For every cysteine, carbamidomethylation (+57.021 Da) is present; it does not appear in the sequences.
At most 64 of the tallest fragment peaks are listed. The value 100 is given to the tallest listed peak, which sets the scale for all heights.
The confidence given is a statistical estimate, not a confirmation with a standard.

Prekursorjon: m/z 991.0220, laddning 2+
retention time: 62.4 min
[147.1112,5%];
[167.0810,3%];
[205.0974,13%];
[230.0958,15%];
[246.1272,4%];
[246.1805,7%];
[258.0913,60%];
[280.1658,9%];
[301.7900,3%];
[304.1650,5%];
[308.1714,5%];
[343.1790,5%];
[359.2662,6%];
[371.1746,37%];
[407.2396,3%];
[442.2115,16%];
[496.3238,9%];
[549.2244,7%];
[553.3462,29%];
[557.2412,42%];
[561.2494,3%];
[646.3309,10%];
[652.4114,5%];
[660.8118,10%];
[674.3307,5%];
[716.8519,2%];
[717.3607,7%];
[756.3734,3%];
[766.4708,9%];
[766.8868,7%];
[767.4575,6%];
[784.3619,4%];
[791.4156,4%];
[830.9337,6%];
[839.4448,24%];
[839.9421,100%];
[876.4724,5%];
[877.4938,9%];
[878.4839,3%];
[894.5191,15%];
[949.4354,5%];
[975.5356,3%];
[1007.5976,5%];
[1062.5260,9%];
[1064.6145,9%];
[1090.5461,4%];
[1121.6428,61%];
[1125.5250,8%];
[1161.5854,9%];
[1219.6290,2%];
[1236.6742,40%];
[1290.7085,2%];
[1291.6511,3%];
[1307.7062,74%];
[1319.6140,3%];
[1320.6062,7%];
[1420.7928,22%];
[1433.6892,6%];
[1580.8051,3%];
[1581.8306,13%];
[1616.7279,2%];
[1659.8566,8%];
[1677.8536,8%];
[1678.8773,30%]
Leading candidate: FGVPCIADGGIQNVGHIVK - secure, 99%
Molecular formula: C88H141N25O25S; Calculated mass: 1980.0251 Da; Explained intensity: 66%; Backbone bonds with an ion: 17 of 18; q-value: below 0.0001; From protein: Inosine-5'-monophosphate dehydrogenase (SMACR_02848, A0A8S8ZTT4)
Explained peaks: y1 at 147.1112; b2 at 205.0974; int PC-CO at 230.0958; y2 at 246.1805; int PC at 258.0913; b3 at 304.1650; int GHI at 308.1714; y3 at 359.2662; int PCI at 371.1746; int VGHI at 407.2396; int PCIA at 442.2115; y4 at 496.3238; y5 at 553.3462; int PCIAD at 557.2412; b5 at 561.2494; y6 at 652.4114; b6 at 674.3307; y7 at 766.4708; y16-NH3^2 at 830.9337; y16^2 at 839.4448; y8-NH3 at 877.4938; y8 at 894.5191; y9 at 1007.5976; y10 at 1064.6145; y11 at 1121.6428; y12-NH3 at 1219.6290; y12 at 1236.6742; y13 at 1307.7062; y14 at 1420.7928; y15 at 1580.8051; y16-H2O at 1659.8566; y16 at 1677.8536

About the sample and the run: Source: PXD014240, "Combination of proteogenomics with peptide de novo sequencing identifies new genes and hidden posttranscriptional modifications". The sample material stems from Sordaria macrospora. Sample conditions: strain: R19027 (wild type); genotype: wild type; genome: PRJNA391581; material: mycelium; time: 7 days; medium: BMM liquid medium; method: trypsin digestion, pH 8. Digestion of the proteins employed trypsin.